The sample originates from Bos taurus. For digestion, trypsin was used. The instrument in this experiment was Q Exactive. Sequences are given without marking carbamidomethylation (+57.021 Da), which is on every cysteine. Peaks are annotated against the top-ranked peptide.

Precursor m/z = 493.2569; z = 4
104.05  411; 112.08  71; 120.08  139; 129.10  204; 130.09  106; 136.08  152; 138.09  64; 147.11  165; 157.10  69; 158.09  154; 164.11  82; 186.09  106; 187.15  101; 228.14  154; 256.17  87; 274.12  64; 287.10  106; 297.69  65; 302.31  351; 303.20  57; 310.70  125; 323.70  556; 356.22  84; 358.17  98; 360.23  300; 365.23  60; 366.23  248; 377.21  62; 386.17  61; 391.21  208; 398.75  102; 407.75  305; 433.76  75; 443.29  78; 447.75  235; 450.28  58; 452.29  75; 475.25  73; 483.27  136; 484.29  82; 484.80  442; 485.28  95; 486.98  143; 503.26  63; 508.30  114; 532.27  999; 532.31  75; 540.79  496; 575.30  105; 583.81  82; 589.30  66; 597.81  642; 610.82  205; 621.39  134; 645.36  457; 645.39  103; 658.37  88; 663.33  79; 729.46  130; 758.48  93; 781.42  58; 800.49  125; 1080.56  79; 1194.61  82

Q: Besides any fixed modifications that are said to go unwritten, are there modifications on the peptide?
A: No modifications to list.

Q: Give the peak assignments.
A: M immonium at 104.05, y1-H2O at 129.10, y1-NH3 at 130.09, y1 at 147.11, GV internal at 157.10, LC internal at 274.12, GDGG internal at 287.10, y3 at 303.20, y4 at 360.23, b6 2+ at 391.21, b7 2+ at 447.75, y5 at 475.25, b8 2+ at 483.27, b4 at 508.30, y6 at 532.27, b9 2+ at 540.79, b10-NH3 2+ at 589.30, b10 2+ at 597.81, b5 at 621.39, y7 at 645.36, b11 2+ at 663.33, b6 at 781.42, b9 at 1080.56, b10 at 1194.61

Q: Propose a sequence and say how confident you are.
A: RLTHLCLADNMLGDGGVK
Estimated confidence: 0.99

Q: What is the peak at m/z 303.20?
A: The peak at m/z 303.20 comes from y3, that is, the last 3 residues (GVK), charge 1+.

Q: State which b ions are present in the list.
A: b4, b5, b6, b7, b8, b9, b10 and b11.